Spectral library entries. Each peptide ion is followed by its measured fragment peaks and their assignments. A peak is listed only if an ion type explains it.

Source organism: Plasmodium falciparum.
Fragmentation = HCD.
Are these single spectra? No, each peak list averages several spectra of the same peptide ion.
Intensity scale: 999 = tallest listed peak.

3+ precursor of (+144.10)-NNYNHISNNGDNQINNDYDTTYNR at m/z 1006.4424
110.072 876 immonium H
136.076 512 immonium Y
145.109 406 tag ion
175.120 443 y1
184.072 240 internal SN-H2O
202.083 232 internal SN
229.094 617 internal NN
230.078 354 internal DN
259.154 321 b1
394.186 518 b5 2+
536.260 265 b3
650.305 903 b4
651.300 462 b4 isotope
654.324 983 y5
751.335 227 b12 2+
751.828 377 b12 2+ isotope
752.328 428 y6-NH3
759.370 362 a5
769.352 387 y6
770.346 251 y6 isotope
787.365 999 b5
788.359 596 b5 isotope
807.349 232 y13-NH3 2+
815.858 311 y13 2+
932.415 710 y7
1047.443 295 y8
1161.483 350 y9
1258.501 233 y10-NH3
1275.524 724 y10
1388.613 241 y11
How sure: 99%

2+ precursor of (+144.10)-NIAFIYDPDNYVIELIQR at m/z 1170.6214
136.076 160 immonium Y
145.109 357 tag ion
175.119 40 y1
213.087 47 internal DP
231.157 81 a1
259.152 439 b1
327.129 39 internal PDN
344.241 161 a2
372.236 448 b2
415.279 91 a3
443.273 838 b3
529.345 197 y4
562.346 402 a4
589.263 45 internal PDNYV
590.342 999 b4
658.387 85 y5
675.429 50 a5
703.424 209 b5
771.471 59 y6
981.518 81 b7
1359.723 61 y11
How sure: 99%

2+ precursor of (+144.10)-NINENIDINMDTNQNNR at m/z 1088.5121
145.108 315 tag ion
175.119 267 y1
200.139 101 internal IN-CO
228.135 146 internal IN
229.094 309 internal NN
231.157 139 a1
244.094 130 internal NE
259.153 999 b1
344.242 180 a2
372.238 430 b2
403.205 94 y3
458.285 99 a3
486.281 450 b3
645.307 113 y5
712.339 97 b5-NH3
729.370 499 b5
746.357 708 y6
842.454 201 b6
861.381 144 y7
940.455 105 b7-NH3
957.480 337 b7
992.421 117 y8
1080.002 290 p-NH3 2+
1106.465 292 y9
1219.551 325 y10
1334.578 222 y11
How sure: 99%

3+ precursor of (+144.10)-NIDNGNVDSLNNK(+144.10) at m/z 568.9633
145.109 458 tag ion
172.073 89 internal NG
203.068 82 internal DS
215.104 86 internal VD
229.094 99 internal NN
230.079 102 internal DN
259.154 457 b1
291.217 921 y1
344.244 111 a2
372.238 413 b2
388.233 221 y2-NH3
405.261 692 y2
487.267 714 b3
502.278 419 y3-NH3
519.304 999 y3
601.310 325 b4
632.389 207 y4
658.333 500 b5
702.398 100 y5-NH3
719.423 338 y5
744.380 125 a6
755.349 200 b6-NH3
772.376 907 b6
817.425 138 y6-NH3
834.450 326 y6
871.445 119 b7
1055.494 87 b9-H2O
How sure: 99%

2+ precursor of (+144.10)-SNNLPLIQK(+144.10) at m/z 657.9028
145.109 82 tag ion
183.149 35 internal LP-CO
211.144 45 internal LP
232.141 35 b1
291.215 287 y1
346.184 45 b2
401.263 188 y2-H2O
402.246 359 y2-NH3
419.274 118 y2
432.232 118 a3
442.217 27 b3-H2O
443.200 32 b3-NH3
460.227 740 b3
532.357 311 y3
545.316 417 a4
555.300 38 b4-H2O
573.311 892 b4
645.441 87 y4
648.898 68 p-H2O 2+
649.391 271 p-NH3 2+
670.364 42 b5
725.470 36 y5-NH3
742.494 999 y5
783.447 78 b6
855.577 80 y6
896.532 43 b7
969.623 29 y7
How sure: 99%

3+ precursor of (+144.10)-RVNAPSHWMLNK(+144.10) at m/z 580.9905
110.071 177 immonium H
145.108 128 tag ion
159.092 155 immonium W
291.215 658 y1
388.230 220 y2-NH3
405.257 513 y2
444.749 181 b7-H2O 2+
453.754 223 b7 2+
518.342 849 y3
546.795 316 b8 2+
557.364 157 a4
574.984 134 p-H2O 3+
575.319 256 p-NH3 3+
585.358 331 b4
612.313 213 b9 2+
649.382 999 y4
741.449 152 a6
751.433 450 b6-H2O
769.443 433 b6
835.461 421 y5
906.502 304 b7
How sure: 99%